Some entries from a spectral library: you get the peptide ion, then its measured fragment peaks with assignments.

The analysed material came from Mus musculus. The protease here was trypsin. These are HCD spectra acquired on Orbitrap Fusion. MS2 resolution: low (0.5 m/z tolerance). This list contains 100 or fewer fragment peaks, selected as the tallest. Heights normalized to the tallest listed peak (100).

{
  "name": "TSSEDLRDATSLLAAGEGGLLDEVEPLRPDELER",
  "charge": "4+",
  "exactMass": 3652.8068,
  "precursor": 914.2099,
  "moz": [136.10, 173.10, 175.12, 185.12, 187.09, 199.16, 201.13, 227.20, 228.18, 258.11, 284.11, 298.15, 314.23, 329.10, 379.21, 385.15, 388.10, 389.18, 415.29, 417.15, 444.44, 457.12, 473.24, 488.38, 546.44, 563.16, 564.51, 572.25, 573.44, 582.40, 621.07, 625.05, 630.04, 630.97, 638.98, 695.58, 722.16, 731.10, 741.60, 742.51, 798.83, 799.62, 855.72, 856.67, 871.77, 874.07, 879.60, 888.30, 910.27, 940.78, 941.71, 969.34, 970.18, 1033.87, 1034.73, 1062.30, 1063.23, 1097.90, 1098.76, 1124.66, 1133.34, 1134.26, 1163.58, 1189.92, 1190.80, 1200.62, 1269.82, 1276.63, 1277.62, 1278.69, 1290.63, 1308.88, 1327.84, 1347.83, 1389.80, 1390.74, 1391.61, 1460.63],
  "intensity": [3, 2, 4, 3, 3, 3, 3, 2, 2, 2, 2, 2, 2, 2, 2, 2, 2, 2, 2, 4, 2, 2, 2, 2, 8, 5, 7, 5, 11, 6, 7, 8, 21, 8, 11, 15, 5, 9, 14, 8, 7, 10, 20, 8, 4, 3, 3, 3, 10, 21, 10, 55, 29, 22, 14, 100, 57, 48, 33, 6, 46, 37, 6, 10, 8, 2, 2, 11, 8, 5, 2, 1, 2, 2, 4, 3, 2, 1],
  "annotation": ["", "", "y1", "", "", "", "", "", "", "", "", "", "", "", "", "", "", "", "", "y3", "", "", "", "b9^2", "y4", "", "", "", "", "b11^2", "", "", "b12-H2O^2", "", "b12^2", "b13^2", "", "b14^2", "y12^2", "", "y13^2", "", "y14^2", "", "", "", "", "", "", "y16^2", "", "y17^2", "", "y18^2", "", "y19^2", "", "y20^2", "", "y9", "y21^2", "", "b11", "y22^2", "", "", "", "b12", "b12 13C", "", "", "", "", "", "b13", "b13 13C", "", ""]
}
Reliability: almost certain

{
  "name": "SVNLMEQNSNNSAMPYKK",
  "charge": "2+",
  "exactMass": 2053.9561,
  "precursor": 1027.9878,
  "moz": [129.09, 130.08, 147.05, 159.11, 175.10, 187.09, 200.17, 228.15, 233.11, 261.14, 275.17, 292.21, 301.17, 302.10, 359.14, 373.14, 386.25, 389.22, 414.26, 415.19, 438.30, 452.26, 469.33, 488.29, 501.41, 507.34, 517.29, 535.34, 536.30, 545.30, 630.31, 656.34, 666.41, 674.30, 691.53, 695.54, 737.46, 738.38, 745.32, 756.13, 757.40, 758.61, 821.61, 824.55, 847.20, 873.44, 878.10, 883.06, 926.63, 935.06, 938.46, 942.49, 944.42, 968.26, 1010.62, 1013.42, 1019.55, 1052.58, 1124.90, 1130.58, 1139.55, 1140.60, 1168.69, 1177.46, 1203.56, 1217.59, 1218.57, 1236.60, 1253.64, 1254.66, 1354.67, 1364.63, 1381.70, 1382.69, 1389.61, 1390.66, 1441.48, 1475.67, 1485.68, 1492.62, 1493.79, 1494.67, 1503.78, 1510.72, 1511.66, 1565.78, 1566.71, 1641.86, 1642.70],
  "intensity": [14, 4, 5, 15, 3, 16, 9, 10, 4, 11, 15, 6, 63, 6, 8, 6, 20, 21, 40, 5, 5, 7, 10, 7, 7, 6, 11, 100, 20, 10, 8, 5, 20, 10, 5, 8, 6, 5, 7, 10, 5, 7, 16, 9, 23, 8, 11, 5, 18, 31, 9, 6, 7, 6, 16, 9, 51, 11, 3, 7, 21, 9, 4, 4, 4, 6, 5, 7, 29, 13, 6, 9, 20, 13, 9, 7, 2, 1, 1, 2, 2, 1, 1, 9, 6, 1, 2, 3, 3],
  "annotation": ["y1-H2O", "", "y1", "a2", "", "b2", "", "", "", "", "y2", "", "b3", "", "", "", "a4", "", "b4", "b4 13C", "y3", "", "", "", "", "", "a5 or y4-H2O", "y4", "y4 13C", "b5", "", "b6-H2O", "y5", "b6", "y12^2", "", "y6", "", "", "y13^2", "", "", "y14^2", "y7", "", "", "y15^2", "", "", "y16^2", "y8", "", "", "", "", "", "", "y9", "", "", "y10", "y10 13C", "", "", "a11", "", "", "y11-NH3", "y11", "y11 13C", "", "y12-NH3", "y12", "y12 13C", "b13", "b13 13C", "", "", "", "", "", "", "", "y13", "y13 13C", "", "", "y14", "y14 13C"]
}
Reliability: almost certain